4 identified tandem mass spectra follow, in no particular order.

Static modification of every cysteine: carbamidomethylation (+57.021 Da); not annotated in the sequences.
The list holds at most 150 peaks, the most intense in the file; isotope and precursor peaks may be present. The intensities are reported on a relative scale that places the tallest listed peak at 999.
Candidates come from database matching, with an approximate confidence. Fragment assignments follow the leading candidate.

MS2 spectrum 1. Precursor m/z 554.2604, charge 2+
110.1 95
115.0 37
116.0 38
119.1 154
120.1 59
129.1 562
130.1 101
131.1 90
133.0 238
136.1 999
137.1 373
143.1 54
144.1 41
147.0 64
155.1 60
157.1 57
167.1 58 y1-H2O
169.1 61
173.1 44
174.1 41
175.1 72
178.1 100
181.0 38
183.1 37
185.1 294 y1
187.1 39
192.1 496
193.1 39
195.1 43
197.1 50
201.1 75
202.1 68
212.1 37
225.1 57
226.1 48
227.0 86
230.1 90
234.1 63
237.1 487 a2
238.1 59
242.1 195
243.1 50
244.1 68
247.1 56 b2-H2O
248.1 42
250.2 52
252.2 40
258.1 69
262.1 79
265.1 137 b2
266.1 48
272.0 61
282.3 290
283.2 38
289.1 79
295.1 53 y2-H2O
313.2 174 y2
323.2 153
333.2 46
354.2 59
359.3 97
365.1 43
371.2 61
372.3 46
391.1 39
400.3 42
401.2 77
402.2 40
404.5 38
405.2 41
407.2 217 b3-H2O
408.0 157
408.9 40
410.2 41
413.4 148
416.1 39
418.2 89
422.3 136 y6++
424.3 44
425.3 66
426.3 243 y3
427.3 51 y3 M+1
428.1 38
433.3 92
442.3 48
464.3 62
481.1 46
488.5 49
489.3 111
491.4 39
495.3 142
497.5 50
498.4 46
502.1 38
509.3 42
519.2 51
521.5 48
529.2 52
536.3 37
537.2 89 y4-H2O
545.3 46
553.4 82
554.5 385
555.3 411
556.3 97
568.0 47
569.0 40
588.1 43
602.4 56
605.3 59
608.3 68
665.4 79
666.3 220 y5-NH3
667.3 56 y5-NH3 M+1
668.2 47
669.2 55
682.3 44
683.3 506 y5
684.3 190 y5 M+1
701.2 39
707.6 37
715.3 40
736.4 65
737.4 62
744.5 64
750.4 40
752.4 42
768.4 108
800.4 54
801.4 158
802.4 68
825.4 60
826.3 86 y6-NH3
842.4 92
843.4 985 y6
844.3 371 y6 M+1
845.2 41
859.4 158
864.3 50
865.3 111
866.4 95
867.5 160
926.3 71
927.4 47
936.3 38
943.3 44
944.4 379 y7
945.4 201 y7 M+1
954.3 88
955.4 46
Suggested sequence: YTCQELQR(+10.01)
Certainty: 0.99
Intensity explained: 30%
Protein's organism: Homo sapiens
Order not shown by the fragments: Q4-E5

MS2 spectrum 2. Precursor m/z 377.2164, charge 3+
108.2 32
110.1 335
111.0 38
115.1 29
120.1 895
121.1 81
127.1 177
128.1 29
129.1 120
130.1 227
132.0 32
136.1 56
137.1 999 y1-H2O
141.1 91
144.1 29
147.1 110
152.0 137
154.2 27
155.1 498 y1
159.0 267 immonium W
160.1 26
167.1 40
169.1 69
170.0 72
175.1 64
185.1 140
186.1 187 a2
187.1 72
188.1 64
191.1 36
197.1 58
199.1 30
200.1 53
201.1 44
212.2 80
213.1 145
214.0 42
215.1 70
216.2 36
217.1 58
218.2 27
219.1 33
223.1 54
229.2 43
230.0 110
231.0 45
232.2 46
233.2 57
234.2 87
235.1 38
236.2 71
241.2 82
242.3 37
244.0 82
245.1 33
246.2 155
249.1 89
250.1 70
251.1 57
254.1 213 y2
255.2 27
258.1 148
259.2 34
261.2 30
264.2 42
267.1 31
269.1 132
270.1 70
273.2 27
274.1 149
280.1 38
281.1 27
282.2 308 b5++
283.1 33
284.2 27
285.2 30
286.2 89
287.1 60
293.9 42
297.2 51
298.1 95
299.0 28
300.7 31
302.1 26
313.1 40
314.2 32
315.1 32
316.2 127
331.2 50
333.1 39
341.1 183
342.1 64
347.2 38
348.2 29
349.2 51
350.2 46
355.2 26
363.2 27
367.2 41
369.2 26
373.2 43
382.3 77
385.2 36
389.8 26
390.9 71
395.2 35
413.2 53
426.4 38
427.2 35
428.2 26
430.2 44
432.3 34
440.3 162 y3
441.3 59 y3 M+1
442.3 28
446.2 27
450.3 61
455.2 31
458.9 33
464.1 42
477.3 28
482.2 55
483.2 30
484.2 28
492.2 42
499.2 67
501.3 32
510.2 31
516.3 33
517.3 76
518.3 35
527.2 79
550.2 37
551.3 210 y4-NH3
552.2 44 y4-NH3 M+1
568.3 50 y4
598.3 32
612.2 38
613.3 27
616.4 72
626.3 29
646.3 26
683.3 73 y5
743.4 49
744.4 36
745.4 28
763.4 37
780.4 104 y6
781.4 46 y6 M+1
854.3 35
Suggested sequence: NVK(+8.01)PDQWVK(+8.01)
Certainty: 0.99
Intensity explained: 27%
Protein's organism: Homo sapiens
Order not shown by the fragments: N1-K3

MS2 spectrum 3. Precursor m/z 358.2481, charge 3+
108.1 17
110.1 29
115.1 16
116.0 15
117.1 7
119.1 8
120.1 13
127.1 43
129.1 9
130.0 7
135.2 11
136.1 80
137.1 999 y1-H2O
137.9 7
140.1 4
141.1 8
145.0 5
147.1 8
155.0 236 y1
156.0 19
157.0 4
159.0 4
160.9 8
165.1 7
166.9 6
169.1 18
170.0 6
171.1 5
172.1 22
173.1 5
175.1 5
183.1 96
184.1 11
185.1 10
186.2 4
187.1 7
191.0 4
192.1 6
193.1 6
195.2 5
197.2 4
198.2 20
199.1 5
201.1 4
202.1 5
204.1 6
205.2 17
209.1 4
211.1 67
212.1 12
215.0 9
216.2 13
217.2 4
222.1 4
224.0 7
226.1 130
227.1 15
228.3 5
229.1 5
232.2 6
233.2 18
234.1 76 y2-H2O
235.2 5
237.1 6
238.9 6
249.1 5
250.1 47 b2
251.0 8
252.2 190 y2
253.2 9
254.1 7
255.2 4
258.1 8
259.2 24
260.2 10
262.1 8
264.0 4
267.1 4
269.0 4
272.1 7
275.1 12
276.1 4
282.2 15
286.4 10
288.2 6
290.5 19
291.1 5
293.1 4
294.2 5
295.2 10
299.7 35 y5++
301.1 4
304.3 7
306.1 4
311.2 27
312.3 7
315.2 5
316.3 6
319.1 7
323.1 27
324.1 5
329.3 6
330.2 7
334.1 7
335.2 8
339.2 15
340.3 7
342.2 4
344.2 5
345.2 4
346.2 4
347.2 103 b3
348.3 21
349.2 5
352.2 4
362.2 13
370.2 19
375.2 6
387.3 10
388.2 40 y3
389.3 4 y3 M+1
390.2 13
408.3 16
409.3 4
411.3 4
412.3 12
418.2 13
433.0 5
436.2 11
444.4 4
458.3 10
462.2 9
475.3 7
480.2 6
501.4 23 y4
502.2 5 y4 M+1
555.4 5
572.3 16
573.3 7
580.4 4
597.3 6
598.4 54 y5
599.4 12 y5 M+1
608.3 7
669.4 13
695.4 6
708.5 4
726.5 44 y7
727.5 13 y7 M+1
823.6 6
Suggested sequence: LK(+8.01)PGAPLK(+8.01)PK(+8.01)
Certainty: 0.99
Intensity explained: 55%
Protein's organism: Homo sapiens
Order not shown by the fragments: L1-K2, G4-A5

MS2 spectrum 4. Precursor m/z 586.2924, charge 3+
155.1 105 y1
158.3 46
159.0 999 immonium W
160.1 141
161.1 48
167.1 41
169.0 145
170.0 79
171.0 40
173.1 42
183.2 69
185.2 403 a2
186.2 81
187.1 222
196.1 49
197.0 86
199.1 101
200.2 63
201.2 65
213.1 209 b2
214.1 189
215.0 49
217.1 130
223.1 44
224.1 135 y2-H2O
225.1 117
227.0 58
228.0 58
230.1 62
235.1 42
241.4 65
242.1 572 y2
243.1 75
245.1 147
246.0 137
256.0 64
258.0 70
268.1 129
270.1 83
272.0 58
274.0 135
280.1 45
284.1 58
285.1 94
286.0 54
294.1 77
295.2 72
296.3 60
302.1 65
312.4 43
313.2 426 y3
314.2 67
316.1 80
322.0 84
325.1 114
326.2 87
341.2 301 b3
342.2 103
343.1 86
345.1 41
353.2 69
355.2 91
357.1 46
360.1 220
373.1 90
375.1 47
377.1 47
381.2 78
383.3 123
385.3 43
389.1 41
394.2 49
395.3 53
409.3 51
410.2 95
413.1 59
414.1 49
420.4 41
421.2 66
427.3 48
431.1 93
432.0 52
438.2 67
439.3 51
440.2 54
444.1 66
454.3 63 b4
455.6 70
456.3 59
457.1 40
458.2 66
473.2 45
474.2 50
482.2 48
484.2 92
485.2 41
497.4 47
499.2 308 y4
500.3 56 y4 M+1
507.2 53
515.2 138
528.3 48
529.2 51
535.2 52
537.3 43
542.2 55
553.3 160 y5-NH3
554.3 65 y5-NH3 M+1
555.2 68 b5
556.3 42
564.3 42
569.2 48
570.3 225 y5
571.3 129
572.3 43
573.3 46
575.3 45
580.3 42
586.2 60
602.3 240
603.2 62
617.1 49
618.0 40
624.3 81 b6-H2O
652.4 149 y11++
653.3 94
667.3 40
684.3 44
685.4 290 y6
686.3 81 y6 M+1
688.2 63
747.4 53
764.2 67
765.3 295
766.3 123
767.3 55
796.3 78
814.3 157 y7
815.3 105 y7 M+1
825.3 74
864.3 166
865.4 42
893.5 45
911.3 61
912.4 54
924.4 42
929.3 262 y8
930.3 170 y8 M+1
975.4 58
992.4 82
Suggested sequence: VLQLTSWDEDAWASK(+8.01)
Certainty: 0.99
Intensity explained: 36%
Protein's organism: Homo sapiens
Order not shown by the fragments: V1-L2, S6-W7

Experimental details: Sample species: Homo sapiens. Tandem mass spectra were obtained on Orbitrap Fusion. Fragment tolerance: 0.5 m/z.